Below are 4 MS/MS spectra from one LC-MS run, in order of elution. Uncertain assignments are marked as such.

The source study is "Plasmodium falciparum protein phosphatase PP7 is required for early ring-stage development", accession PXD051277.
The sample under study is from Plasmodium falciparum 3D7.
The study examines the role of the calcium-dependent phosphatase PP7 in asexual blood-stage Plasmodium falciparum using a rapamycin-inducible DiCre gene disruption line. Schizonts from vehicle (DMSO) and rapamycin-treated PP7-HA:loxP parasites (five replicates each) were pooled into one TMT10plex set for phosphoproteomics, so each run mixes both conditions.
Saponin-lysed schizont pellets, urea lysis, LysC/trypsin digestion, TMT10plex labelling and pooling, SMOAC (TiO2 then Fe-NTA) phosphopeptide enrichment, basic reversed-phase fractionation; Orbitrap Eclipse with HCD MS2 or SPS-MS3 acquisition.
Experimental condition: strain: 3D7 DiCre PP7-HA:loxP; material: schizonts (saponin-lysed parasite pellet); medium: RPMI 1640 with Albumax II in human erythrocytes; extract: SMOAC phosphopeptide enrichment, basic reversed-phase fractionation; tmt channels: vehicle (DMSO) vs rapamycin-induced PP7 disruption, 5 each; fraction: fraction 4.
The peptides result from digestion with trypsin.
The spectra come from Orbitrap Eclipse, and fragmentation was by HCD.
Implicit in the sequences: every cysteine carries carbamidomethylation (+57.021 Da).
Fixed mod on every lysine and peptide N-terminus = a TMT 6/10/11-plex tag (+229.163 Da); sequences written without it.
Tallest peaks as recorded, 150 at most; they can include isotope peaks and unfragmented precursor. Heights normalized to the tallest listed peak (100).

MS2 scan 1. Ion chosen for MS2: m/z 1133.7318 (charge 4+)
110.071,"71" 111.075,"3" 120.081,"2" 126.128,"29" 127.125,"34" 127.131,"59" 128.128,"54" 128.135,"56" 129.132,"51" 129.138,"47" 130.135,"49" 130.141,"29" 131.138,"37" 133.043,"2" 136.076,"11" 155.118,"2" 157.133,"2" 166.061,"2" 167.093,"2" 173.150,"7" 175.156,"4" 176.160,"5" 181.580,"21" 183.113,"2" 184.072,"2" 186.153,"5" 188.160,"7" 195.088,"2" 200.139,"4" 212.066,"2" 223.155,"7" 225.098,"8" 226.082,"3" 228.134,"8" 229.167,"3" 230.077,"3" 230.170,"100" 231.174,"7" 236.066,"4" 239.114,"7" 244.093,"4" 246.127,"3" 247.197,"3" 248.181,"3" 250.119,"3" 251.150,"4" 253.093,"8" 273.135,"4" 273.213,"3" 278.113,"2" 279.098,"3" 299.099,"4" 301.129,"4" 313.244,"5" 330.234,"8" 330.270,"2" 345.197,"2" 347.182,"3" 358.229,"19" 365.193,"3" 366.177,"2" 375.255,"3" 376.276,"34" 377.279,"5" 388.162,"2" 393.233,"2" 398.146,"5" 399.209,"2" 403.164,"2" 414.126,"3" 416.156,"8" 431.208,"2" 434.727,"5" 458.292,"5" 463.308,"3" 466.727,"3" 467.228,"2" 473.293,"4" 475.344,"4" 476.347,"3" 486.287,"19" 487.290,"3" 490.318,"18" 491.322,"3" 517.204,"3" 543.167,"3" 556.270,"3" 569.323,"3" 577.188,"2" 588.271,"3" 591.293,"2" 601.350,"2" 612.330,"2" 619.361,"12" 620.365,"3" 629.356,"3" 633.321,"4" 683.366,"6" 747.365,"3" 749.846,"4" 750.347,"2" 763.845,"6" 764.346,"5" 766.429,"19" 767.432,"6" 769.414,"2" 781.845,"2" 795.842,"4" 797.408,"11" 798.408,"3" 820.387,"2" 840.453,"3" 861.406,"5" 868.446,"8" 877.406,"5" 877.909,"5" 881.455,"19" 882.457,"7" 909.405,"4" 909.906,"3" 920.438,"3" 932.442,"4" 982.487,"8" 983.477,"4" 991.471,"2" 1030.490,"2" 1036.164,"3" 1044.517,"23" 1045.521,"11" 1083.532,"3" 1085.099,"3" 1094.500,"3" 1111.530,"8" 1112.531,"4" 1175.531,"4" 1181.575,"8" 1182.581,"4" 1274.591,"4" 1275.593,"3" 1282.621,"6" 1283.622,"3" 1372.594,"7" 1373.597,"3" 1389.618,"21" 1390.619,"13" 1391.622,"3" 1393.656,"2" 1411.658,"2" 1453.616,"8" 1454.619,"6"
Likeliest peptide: QQM[Oxidation]NNANEYDHININYDS[Phospho]NDECLETHYDFENK
Probability: 65%
Other candidates: QQM[Oxidation]NNANEYDHININY[Phospho]DSNDECLETHYDFENK (35%)
Too few site-determining ions to place the modification firmly.
From protein: SNARE associated Golgi protein, putative (PF3D7_1365700, Q8ID52); Observed mass: 4530.898 Da
What each peak is, taking the likeliest candidate: 110.071: imm(H) | 111.075: imm(H) isotope | 120.081: imm(F) | 126.128: reporter ion | 127.125: reporter ion | 127.131: reporter ion | 128.128: reporter ion | 128.135: reporter ion | 129.132: reporter ion | 129.138: reporter ion | 130.135: reporter ion | 130.141: reporter ion | 131.138: reporter ion | 133.043: imm(C(cam)) | 136.076: imm(Y) | 200.139: int(IN-CO) | 223.155: int(HI-CO) | 225.098: int(DH-CO) | 226.082: int(NE-H2O) | 228.134: int(IN) | 230.077: int(ND) | 230.170: whole tag | 231.174: whole tag isotope | 239.114: int(TH) | 244.093: int(NE) | 250.119: int(NY-CO) | 251.150: int(HI) | 253.093: int(DH) | 273.135: int(HY-CO) | 278.113: int(NY) | 279.098: int(YD) | 301.129: int(HY) | 330.234: a1+ | 358.229: b1+ | 365.193: int(HIN) | 366.177: int(DHI) | 376.276: y1+ | 377.279: y1+ isotope | 403.164: int(ECL) | 416.156: int(YDH) | 458.292: a2+ | 473.293: y2-NH3+ | 486.287: b2+ | 487.290: b2+ isotope | 490.318: y2+ | 491.322: y2+ isotope | 517.204: int(THYD) | 569.323: b3-CH4SO+ | 591.293: y7++ | 601.350: y3-H2O+ | 619.361: y3+ | 620.365: y3+ isotope | 633.321: b3+ | 683.366: b4-CH4SO+ | 747.365: b4+ | 766.429: y4+ | 767.432: y4+ isotope | 795.842: b11++ | 797.408: b5-CH4SO+ | 798.408: b5-CH4SO+ isotope | 861.406: b5+ | 868.446: b6-CH4SO+ | 881.455: y5+ | 882.457: y5+ isotope | 909.405: b13++ | 909.906: b13++ isotope | 932.442: b6+ | 982.487: b7-CH4SO+ | 1044.517: y6+ | 1045.521: y6+ isotope | 1111.530: b8-CH4SO+ | 1112.531: b8-CH4SO+ isotope | 1175.531: b8+ | 1181.575: y7+ | 1182.581: y7+ isotope | 1274.591: b9-CH4SO+ | 1275.593: b9-CH4SO+ isotope | 1282.621: y8+ | 1283.622: y8+ isotope | 1389.618: b10-CH4SO+ | 1390.619: b10-CH4SO+ isotope | 1391.622: b10-CH4SO+ 2nd isotope | 1393.656: y9-H2O+ | 1411.658: y9+ | 1453.616: b10+ | 1454.619: b10+ isotope

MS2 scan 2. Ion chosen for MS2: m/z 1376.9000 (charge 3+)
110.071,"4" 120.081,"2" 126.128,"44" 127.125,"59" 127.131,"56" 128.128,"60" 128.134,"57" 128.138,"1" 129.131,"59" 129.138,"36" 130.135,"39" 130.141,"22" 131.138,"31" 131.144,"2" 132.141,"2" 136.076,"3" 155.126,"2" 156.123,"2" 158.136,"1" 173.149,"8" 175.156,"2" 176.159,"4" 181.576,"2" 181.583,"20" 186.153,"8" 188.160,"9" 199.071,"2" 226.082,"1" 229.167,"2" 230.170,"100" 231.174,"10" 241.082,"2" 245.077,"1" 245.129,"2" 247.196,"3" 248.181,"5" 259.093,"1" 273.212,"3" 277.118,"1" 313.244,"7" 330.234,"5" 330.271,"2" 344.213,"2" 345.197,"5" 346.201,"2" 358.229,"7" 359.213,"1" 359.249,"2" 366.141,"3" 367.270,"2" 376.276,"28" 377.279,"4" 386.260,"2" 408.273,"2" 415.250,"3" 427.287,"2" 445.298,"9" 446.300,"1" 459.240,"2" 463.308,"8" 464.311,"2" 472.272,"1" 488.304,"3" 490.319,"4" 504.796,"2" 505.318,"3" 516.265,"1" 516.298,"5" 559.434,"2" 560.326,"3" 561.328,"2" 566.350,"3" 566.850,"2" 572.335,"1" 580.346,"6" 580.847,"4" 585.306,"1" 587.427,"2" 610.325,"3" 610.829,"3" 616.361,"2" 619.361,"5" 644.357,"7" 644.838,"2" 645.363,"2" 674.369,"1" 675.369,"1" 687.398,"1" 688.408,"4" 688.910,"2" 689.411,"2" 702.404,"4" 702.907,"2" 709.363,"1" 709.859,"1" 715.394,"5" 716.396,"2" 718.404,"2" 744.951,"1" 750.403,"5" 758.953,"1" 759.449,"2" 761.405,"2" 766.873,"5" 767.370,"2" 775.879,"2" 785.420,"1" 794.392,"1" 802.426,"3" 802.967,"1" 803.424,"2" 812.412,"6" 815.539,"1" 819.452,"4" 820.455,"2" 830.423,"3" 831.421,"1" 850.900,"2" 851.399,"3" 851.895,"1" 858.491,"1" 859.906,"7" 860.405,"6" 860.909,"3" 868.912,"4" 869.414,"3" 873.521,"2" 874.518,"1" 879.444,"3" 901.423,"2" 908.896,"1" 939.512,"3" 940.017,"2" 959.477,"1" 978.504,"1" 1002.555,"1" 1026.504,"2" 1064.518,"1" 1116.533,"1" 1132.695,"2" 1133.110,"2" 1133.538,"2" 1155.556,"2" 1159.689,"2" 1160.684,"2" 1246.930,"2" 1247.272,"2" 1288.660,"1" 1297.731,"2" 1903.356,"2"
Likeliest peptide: QGTQASKPFLSSADNEEDEES[Phospho]S[Phospho]FS[Phospho]S[Phospho]NDSK
Probability: 10%
Other candidates: QGTQASKPFLSSADNEEDEES[Phospho]S[Phospho]FS[Phospho]SNDS[Phospho]K (10%); QGTQASKPFLSS[Phospho]ADNEEDEES[Phospho]S[Phospho]FSS[Phospho]NDSK (5%); QGTQASKPFLS[Phospho]SADNEEDEES[Phospho]S[Phospho]FSS[Phospho]NDSK (5%)
Too few site-determining ions to place the modification firmly.
Observed mass: 4127.678 Da
What each peak is, taking the likeliest candidate: 120.081: imm(F) | 126.128: reporter ion | 127.125: reporter ion | 127.131: reporter ion | 128.128: reporter ion | 128.134: reporter ion | 128.138: reporter ion | 129.131: reporter ion | 129.138: reporter ion | 130.135: reporter ion | 130.141: reporter ion | 131.138: reporter ion | 131.144: reporter ion | 132.141: reporter ion isotope | 230.170: whole tag | 231.174: whole tag isotope | 330.234: a1+ | 358.229: b1+ | 359.249: y1-NH3+ | 376.276: y1+ | 377.279: y1+ isotope | 415.250: b2+ | 445.298: y2-H2O+ | 446.300: y2-H2O+ isotope | 463.308: y2+ | 464.311: y2+ isotope | 488.304: a3+ | 516.298: b3+ | 560.326: y3-H2O+ | 561.328: y3-H2O+ isotope | 580.346: b7++ | 580.847: b7++ isotope | 616.361: a4+ | 644.357: b4+ | 645.363: b4+ isotope | 674.369: y4-H2O+ | 687.398: a5+ | 702.404: b9++ | 702.907: b9++ isotope | 715.394: b5+ | 716.396: b5+ isotope | 758.953: b10++ | 759.449: b10++ isotope | 761.405: y5-H3PO4+ | 802.426: b6+ | 803.424: b6+ isotope | 1159.689: b7+ | 1160.684: b7+ isotope

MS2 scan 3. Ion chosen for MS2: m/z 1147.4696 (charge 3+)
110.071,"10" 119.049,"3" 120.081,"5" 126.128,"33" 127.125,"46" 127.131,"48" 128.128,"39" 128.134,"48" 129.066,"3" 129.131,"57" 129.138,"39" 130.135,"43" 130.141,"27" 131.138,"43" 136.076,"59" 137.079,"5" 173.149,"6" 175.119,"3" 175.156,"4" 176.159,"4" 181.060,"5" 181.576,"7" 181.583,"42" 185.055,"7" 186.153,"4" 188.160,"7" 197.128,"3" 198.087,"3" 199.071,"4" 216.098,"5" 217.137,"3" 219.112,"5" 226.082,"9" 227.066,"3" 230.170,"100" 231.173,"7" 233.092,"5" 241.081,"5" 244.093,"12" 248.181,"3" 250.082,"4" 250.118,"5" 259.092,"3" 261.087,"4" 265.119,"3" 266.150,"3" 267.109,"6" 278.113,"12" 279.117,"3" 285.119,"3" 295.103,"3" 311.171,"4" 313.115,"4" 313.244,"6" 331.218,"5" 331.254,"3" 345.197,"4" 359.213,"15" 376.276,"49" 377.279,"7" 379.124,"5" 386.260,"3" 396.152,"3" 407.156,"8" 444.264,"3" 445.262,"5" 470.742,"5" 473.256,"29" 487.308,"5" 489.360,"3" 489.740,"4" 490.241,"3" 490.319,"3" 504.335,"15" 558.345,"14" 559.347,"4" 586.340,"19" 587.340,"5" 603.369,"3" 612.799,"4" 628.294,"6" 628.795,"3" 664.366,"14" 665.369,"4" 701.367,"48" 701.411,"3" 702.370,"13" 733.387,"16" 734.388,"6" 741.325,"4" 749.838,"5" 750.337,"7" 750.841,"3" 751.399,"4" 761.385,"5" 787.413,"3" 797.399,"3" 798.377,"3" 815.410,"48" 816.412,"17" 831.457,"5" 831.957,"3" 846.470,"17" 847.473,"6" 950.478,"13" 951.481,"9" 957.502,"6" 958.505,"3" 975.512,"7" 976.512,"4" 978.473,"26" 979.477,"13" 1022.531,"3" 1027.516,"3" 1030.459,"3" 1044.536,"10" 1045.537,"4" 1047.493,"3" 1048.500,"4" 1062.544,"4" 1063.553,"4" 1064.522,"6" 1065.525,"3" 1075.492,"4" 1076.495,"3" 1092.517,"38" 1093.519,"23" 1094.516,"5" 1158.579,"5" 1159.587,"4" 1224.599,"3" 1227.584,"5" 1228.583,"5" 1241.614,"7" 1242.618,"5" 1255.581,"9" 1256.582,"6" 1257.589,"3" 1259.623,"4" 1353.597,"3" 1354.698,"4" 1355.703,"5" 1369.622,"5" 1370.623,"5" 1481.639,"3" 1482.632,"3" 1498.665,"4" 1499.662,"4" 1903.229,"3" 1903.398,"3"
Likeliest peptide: ENIDNYNYNEY[Phospho]MIT[Phospho]NSELS[Phospho]CQK
Probability: 85%
Other candidates: ENIDNYNYNEYMIT[Phospho]NS[Phospho]ELS[Phospho]CQK (10%)
Too few site-determining ions to place the modification firmly.
Chemical formula: C131[13C]8H215N32[15N]2O57P3S2; From protein: Chorein N-terminal domain-containing protein (PF3D7_0522400, C0H4F8); Observed mass: 3439.387 Da
What each peak is, taking the likeliest candidate: 126.128: reporter ion | 127.125: reporter ion | 127.131: reporter ion | 128.128: reporter ion | 128.134: reporter ion | 129.131: reporter ion | 129.138: reporter ion | 130.135: reporter ion | 130.141: reporter ion | 131.138: reporter ion | 136.076: imm(Y) | 137.079: imm(Y) isotope | 216.098: int(NE-CO) | 226.082: int(NE-H2O) | 230.170: whole tag | 231.173: whole tag isotope | 244.093: int(NE) | 250.118: int(NY-CO) | 267.109: int(IT[Phospho]-CO) | 278.113: int(NY) | 279.117: int(NY) isotope | 295.103: int(IT[Phospho]) | 331.218: a1+ | 359.213: b1+ | 376.276: y1+ | 377.279: y1+ isotope | 407.156: int(YNE) | 445.262: a2+ | 473.256: b2+ | 487.308: y2-NH3+ | 504.335: y2+ | 558.345: a3+ | 559.347: a3+ isotope | 586.340: b3+ | 587.340: b3+ isotope | 664.366: y3+ | 665.369: y3+ isotope | 701.367: b4+ | 702.370: b4+ isotope | 733.387: y4-H3PO4+ | 734.388: y4-H3PO4+ isotope | 787.413: a5+ | 797.399: b5-H2O+ | 798.377: b5-NH3+ | 815.410: b5+ | 816.412: b5+ isotope | 846.470: y5-H3PO4+ | 847.473: y5-H3PO4+ isotope | 950.478: a6+ | 951.481: a6+ isotope | 975.512: y6-H3PO4+ | 976.512: y6-H3PO4+ isotope | 978.473: b6+ | 979.477: b6+ isotope | 1062.544: y7-H3PO4+ | 1063.553: y7-H3PO4+ isotope | 1064.522: a7+ | 1065.525: a7+ isotope | 1075.492: b7-NH3+ | 1076.495: b7-NH3+ isotope | 1092.517: b7+ | 1093.519: b7+ isotope | 1094.516: b7+ 2nd isotope | 1227.584: a8+ | 1228.583: a8+ isotope | 1255.581: b8+ | 1256.582: b8+ isotope | 1257.589: b8+ 2nd isotope | 1369.622: b9+ | 1370.623: b9+ isotope | 1481.639: b10-NH3+ | 1482.632: b10-NH3+ isotope | 1498.665: b10+ | 1499.662: b10+ isotope

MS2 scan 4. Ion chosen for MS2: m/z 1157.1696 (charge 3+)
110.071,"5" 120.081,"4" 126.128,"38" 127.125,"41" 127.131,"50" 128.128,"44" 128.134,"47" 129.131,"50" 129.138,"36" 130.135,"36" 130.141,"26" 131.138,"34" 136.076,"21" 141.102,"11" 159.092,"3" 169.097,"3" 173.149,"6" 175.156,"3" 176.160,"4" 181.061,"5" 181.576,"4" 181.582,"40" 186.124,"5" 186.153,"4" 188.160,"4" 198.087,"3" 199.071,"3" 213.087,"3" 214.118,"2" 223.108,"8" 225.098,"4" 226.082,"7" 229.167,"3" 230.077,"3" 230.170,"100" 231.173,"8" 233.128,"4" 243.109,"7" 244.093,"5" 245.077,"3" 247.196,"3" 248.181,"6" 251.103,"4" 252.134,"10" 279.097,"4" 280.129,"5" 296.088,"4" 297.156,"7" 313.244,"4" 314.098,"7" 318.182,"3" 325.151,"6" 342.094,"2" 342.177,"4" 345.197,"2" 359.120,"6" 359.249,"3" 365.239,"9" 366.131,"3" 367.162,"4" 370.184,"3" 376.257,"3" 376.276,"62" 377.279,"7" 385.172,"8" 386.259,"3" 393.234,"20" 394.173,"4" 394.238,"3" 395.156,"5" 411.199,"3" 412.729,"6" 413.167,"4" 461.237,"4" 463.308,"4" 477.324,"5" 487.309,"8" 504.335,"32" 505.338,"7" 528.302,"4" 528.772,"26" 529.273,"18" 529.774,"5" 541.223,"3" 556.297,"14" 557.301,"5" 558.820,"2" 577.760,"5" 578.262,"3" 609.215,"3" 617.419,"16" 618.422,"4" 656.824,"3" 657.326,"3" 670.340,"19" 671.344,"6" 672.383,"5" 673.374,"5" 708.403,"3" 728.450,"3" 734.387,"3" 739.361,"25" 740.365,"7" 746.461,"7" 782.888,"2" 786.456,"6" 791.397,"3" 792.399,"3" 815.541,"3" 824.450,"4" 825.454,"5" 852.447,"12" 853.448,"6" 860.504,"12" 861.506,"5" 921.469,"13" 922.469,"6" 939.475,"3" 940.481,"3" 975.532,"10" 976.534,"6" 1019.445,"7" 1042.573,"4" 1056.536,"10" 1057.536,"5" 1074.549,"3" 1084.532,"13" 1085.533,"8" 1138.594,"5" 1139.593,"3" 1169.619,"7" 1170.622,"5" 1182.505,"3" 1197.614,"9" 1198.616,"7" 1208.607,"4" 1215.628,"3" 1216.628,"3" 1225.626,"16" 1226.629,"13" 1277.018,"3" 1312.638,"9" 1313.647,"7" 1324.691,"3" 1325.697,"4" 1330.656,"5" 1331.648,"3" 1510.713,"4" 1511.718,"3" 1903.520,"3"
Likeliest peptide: YYNS[Phospho]ISY[Phospho]IDES[Phospho]VQNVSYDNEIQK
Probability: 70%
Other candidates: YYNS[Phospho]IS[Phospho]YIDES[Phospho]VQNVSYDNEIQK (25%)
Too few site-determining ions to place the modification firmly.
From protein: Basal complex protein BCP1 (PF3D7_1436200, Q8ILA2); Observed mass: 3468.487 Da
What each peak is, taking the likeliest candidate: 126.128: reporter ion | 127.125: reporter ion | 127.131: reporter ion | 128.128: reporter ion | 128.134: reporter ion | 129.131: reporter ion | 129.138: reporter ion | 130.135: reporter ion | 130.141: reporter ion | 131.138: reporter ion | 136.076: imm(Y) | 230.170: whole tag | 231.173: whole tag isotope | 342.177: int(VQN) | 359.120: int(DNE) | 359.249: y1-NH3+ | 365.239: a1+ | 366.131: int(SYD) | 376.276: y1+ | 377.279: y1+ isotope | 393.234: b1+ | 394.238: b1+ isotope | 487.309: y2-NH3+ | 504.335: y2+ | 505.338: y2+ isotope | 528.302: a2+ | 556.297: b2+ | 557.301: b2+ isotope | 617.419: y3+ | 618.422: y3+ isotope | 670.340: b3+ | 671.344: b3+ isotope | 728.450: y4-H2O+ | 739.361: b4-H3PO4+ | 740.365: b4-H3PO4+ isotope | 746.461: y4+ | 852.447: b5-H3PO4+ | 853.448: b5-H3PO4+ isotope | 860.504: y5+ | 861.506: y5+ isotope | 939.475: b6-H3PO4+ | 940.481: b6-H3PO4+ isotope | 975.532: y6+ | 976.534: y6+ isotope | 1019.445: b6-H2O+ | 1138.594: y7+ | 1139.593: y7+ isotope | 1182.505: b7-H3PO4+ | 1208.607: y8-NH3+ | 1225.626: y8+ | 1226.629: y8+ isotope | 1324.691: y9+ | 1325.697: y9+ isotope